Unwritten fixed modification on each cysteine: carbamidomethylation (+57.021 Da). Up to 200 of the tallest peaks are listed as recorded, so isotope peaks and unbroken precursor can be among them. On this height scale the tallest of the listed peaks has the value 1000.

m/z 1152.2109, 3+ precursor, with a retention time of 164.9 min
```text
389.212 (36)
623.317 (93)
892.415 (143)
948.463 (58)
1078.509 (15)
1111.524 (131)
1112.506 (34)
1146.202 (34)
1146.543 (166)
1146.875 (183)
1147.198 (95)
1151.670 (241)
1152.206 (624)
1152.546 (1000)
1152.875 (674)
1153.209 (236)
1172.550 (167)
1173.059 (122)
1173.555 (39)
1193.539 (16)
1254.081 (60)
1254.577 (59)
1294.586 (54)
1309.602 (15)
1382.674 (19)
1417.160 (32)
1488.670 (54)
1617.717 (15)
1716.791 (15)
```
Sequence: NLADFMKQYPQTTTVVEGHTDSVGPDAYNQK (0.90)
Modified residues: none
Formula: C150H228N40O52S
Calculated mass: 3453.6147 Da
Bond coverage: 11 of 30
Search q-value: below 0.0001
From protein: Outer membrane porin F (oprF, Q88L46)
Location: 255-285
Taxon: Pseudomonas putida
Order not shown by the fragments: N1-Q8, P10-V15, G18-H19, S22-V23, G24-D26, A27-Y28, N29-K31
Fragment assignments: y3 = 389.212, y5 = 623.317, y8 = 892.415, y10 = 1078.509, y11 = 1193.539, y12 = 1294.586, y14 = 1488.670, y15 = 1617.717, y16 = 1716.791, y22(2+) = 1172.550, y23(2+) = 1254.081, b8 = 948.463, b9 = 1111.524, y24-17(2+) = 1309.602, precursor-18(3+) = 1146.202, precursor-17(3+) = 1146.543, precursor(3+) = 1152.206, precursor-17(3+)+i = 1146.875, precursor(3+)+i = 1152.546, precursor(3+)+2i = 1152.875, precursor(3+)+3i = 1153.209, y22(2+)+i = 1173.059, y22(2+)+2i = 1173.555, y23(2+)+i = 1254.577

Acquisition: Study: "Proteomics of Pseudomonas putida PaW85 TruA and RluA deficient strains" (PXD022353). Sampled organism(s): Pseudomonas putida KT2440. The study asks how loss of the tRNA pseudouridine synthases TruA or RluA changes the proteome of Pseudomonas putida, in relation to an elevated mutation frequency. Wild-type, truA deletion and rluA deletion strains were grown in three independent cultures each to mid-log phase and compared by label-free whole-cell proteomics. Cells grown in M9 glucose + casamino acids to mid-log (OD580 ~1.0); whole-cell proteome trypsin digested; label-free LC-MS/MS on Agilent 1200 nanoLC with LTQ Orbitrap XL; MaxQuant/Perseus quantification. Experimental condition: strain: PaW85 (KT2440 isogenic); material: whole cells; genotype: truA deletion; medium: M9 glucose + casamino acids; time: mid-log phase. Proteolysis: trypsin. Acquisition instrument: LTQ Orbitrap XL.